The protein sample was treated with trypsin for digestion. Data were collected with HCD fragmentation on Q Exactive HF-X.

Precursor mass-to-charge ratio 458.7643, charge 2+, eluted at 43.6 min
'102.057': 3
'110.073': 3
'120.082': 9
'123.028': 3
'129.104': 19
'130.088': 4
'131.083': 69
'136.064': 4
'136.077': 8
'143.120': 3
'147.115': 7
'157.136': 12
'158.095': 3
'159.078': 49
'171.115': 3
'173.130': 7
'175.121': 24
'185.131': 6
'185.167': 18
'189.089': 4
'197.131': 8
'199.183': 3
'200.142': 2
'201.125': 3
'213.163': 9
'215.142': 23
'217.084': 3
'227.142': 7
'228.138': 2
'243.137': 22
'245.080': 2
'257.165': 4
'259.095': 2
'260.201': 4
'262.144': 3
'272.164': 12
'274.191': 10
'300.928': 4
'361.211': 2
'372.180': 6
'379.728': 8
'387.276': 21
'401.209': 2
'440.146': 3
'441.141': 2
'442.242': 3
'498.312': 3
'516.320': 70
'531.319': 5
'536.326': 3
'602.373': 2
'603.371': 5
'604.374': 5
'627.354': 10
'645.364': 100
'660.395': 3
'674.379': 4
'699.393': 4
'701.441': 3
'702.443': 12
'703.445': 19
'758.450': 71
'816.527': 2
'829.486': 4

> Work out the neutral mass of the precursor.
That works out to 915.514 Da: (m/z − 1.00728) × 2.

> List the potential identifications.
SALEEIVR
Estimated probability: 0.99

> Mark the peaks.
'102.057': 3 imm E
'110.073': 3 ?
'120.082': 9 ?
'123.028': 3 ?
'129.104': 19 ?
'130.088': 4 ?
'131.083': 69 a2
'136.064': 4 ?
'136.077': 8 ?
'143.120': 3 ?
'147.115': 7 ?
'157.136': 12 internal-AL-CO
'158.095': 3 y1-NH3
'159.078': 49 b2
'171.115': 3 ?
'173.130': 7 ?
'175.121': 24 y1
'185.131': 6 internal-AL
'185.167': 18 internal-IV-CO
'189.089': 4 ?
'197.131': 8 ?
'199.183': 3 ?
'200.142': 2 ?
'201.125': 3 ?
'213.163': 9 internal-IV
'215.142': 23 internal-LE-CO
'217.084': 3 ?
'227.142': 7 ?
'228.138': 2 ?
'243.137': 22 internal-LE
'245.080': 2 ?
'257.165': 4 y2-NH3
'259.095': 2 internal-EE
'260.201': 4 ?
'262.144': 3 ?
'272.164': 12 b3
'274.191': 10 y2
'300.928': 4 ?
'361.211': 2 ?
'372.180': 6 internal-LEE
'379.728': 8 y6 2+
'387.276': 21 y3
'401.209': 2 b4
'440.146': 3 ?
'441.141': 2 ?
'442.242': 3 ?
'498.312': 3 y4-H2O
'516.320': 70 y4
'531.319': 5 ?
'536.326': 3 ?
'602.373': 2 ?
'603.371': 5 ?
'604.374': 5 ?
'627.354': 10 y5-H2O
'645.364': 100 y5
'660.395': 3 ?
'674.379': 4 ?
'699.393': 4 ?
'701.441': 3 ?
'702.443': 12 ?
'703.445': 19 ?
'758.450': 71 y6
'816.527': 2 ?
'829.486': 4 y7

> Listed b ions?
b2, b3 and b4.

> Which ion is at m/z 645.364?
What appears at m/z 645.364 is y5, namely the last 5 residues (EEIVR), charge 1+.